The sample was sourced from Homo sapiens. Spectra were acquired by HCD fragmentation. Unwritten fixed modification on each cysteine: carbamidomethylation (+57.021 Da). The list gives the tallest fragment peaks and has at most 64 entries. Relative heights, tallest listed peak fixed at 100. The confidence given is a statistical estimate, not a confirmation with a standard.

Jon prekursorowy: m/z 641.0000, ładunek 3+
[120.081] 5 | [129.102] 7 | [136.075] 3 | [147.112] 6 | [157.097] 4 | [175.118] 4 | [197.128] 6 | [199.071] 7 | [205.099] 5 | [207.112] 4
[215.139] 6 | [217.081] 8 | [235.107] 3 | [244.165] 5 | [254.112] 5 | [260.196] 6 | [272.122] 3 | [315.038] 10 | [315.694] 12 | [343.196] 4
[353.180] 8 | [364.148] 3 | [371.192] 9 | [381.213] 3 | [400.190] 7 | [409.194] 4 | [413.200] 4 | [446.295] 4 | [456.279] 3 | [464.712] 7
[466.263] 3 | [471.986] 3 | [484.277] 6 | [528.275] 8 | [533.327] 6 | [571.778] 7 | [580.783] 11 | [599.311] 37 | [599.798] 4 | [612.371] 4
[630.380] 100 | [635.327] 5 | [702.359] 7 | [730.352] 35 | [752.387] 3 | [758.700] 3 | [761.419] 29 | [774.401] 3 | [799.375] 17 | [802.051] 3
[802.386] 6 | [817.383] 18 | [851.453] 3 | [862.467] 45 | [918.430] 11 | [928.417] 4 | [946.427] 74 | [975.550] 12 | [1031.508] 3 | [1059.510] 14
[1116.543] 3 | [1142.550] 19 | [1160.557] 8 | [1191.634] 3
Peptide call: RLEEAMSELTMPSSVLK (confident, 99%)
Monoisotopic mass: 1919.9696 Da
Share of listed intensity explained: 84%
Protein: Tetratricopeptide repeat protein 7A (TTC7A, Q9ULT0)
Protein positions: 684-700
Taxon: Homo sapiens
Residues the ladder does not order: R1-E4, S14-V15
Peak assignments: 129.102 y(1)-H2O, 147.112 y(1), 199.071 SE-H2O internal, 215.139 y(4)-NH3++, 217.081 SE internal, 254.112 PSS-H2O internal, 260.196 y(2), 272.122 PSS internal, 315.694 y(6)++, 371.192 PSSV internal, 381.213 y(7)++, 400.190 b(7)-H2O++, 409.194 b(7)++, 446.295 y(4), 464.712 b(8)-H2O++, 484.277 PSSVL internal, 528.275 b(4), 533.327 y(5), 571.778 b(10)-H2O++, 580.783 b(10)++, 599.311 b(5), 612.371 y(6)-H2O, 630.380 y(6), 702.359 a(6), 730.352 b(6), 761.419 y(7), 799.375 b(7)-H2O, 817.383 b(7), 862.467 y(8), 918.430 a(8), 928.417 b(8)-H2O, 946.427 b(8), 975.550 y(9), 1031.508 a(9), 1059.510 b(9), 1142.550 b(10)-H2O, 1160.557 b(10), 1191.634 y(11)